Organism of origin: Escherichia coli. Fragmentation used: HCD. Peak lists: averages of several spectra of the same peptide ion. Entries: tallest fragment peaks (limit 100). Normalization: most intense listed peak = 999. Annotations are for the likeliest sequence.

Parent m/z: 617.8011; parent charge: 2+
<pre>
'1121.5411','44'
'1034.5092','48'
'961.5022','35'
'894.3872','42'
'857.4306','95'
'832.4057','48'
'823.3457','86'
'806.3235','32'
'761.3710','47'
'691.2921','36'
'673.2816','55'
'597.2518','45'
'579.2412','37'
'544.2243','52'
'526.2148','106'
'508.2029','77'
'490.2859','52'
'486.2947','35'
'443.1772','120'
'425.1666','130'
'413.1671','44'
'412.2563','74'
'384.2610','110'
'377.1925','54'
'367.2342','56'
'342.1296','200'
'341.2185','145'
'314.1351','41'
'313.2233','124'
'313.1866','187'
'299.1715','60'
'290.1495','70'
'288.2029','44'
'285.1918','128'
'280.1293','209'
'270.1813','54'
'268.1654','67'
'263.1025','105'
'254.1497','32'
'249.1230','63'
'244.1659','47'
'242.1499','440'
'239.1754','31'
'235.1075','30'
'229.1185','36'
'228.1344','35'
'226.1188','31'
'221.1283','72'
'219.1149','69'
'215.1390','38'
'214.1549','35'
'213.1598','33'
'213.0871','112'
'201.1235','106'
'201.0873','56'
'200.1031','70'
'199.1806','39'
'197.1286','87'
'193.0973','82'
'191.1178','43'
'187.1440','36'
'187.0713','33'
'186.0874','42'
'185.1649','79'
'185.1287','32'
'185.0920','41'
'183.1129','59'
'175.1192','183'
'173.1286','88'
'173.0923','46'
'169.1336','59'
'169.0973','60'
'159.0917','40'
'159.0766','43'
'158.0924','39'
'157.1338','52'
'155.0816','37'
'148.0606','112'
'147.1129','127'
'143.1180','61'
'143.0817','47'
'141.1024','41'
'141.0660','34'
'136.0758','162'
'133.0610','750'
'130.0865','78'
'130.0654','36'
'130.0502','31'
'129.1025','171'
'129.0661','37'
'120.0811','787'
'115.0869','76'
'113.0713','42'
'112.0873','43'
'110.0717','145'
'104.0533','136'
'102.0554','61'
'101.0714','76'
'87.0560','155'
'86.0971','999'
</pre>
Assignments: {"133.06": "y1 +N", "280.13": "y2 +F", "823.35": "y7", "894.39": "y8 +A", "129.07": "b2 +AG", "242.15": "b3 +L", "341.22": "b4 +V", "412.26": "b5 +A", "263.10": "y2-NH3", "806.32": "y7-NH3", "101.07": "a2", "214.15": "a3", "313.22": "a4", "384.26": "a5", "268.17": "int. VAP", "270.18": "int. GLV", "342.13": "int. PDE", "413.17": "int. APDE", "443.18": "int. PDET", "544.22": "int. PDETT", "691.29": "int. PDETTF", "86.10": "L/I immonium", "87.06": "N immonium", "102.06": "E immonium", "120.08": "F immonium"}
Rank 1: AGLVAPDETTFN
Confidence in the match: 0.98
PTMs: none
Monoisotopic mass: 1233.5877 Da
Bond coverage: 6 of 11
Protein match: 3-isopropylmalate dehydratase large subunit (leuC, P0A6A6)
Protein positions: 230-241
Stretches of unproven order: A1-G2, P6-T10